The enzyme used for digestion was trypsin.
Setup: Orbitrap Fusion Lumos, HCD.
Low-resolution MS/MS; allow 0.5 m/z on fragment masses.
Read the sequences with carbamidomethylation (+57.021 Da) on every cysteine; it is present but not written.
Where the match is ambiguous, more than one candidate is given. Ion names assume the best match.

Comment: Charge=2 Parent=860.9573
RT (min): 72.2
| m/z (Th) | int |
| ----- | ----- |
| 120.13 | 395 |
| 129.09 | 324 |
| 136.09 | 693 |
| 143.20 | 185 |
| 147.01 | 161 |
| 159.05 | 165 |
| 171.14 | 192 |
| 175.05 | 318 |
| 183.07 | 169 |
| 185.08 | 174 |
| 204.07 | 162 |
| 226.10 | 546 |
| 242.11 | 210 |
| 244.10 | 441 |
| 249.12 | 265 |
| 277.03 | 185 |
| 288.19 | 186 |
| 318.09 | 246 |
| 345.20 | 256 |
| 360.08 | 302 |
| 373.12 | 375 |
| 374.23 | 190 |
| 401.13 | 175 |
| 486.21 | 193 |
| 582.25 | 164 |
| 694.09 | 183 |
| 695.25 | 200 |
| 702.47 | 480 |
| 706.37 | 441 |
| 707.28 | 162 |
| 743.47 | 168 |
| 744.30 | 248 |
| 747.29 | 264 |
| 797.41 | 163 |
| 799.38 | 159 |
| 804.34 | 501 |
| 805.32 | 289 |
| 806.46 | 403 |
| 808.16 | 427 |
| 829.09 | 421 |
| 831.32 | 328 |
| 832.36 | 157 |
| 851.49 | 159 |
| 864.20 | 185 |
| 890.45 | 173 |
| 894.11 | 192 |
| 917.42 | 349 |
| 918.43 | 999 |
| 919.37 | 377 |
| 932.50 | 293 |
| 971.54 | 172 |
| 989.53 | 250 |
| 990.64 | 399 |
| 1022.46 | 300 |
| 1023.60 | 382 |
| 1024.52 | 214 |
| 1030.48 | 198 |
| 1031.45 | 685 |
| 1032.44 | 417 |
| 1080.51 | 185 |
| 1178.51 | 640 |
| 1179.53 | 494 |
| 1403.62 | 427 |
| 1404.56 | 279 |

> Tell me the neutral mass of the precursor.
1719.900 Da, the result of (m/z minus 1.00728) times 2.

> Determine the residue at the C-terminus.
Arginine (R)

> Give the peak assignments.
175.05 is y1, 288.19 is y2, 401.13 is y3, 744.30 is y7, 831.32 is y8, 918.43 is y9, 1031.45 is y10, 1178.51 is y11, 1403.62 is y13, 702.47 is y13^2+, 804.34 is y15^2+, 171.14 is b2, 318.09 is b3, 890.45 is b8, 120.13 is imm. F, 832.36 is y8 iso1, 919.37 is y9 iso1, 1032.44 is y10 iso1, 1179.53 is y11 iso1, 1404.56 is y13 iso1

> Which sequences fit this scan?
1. LGM(+15.99)PQFLSSGAQSLLR, probability 0.99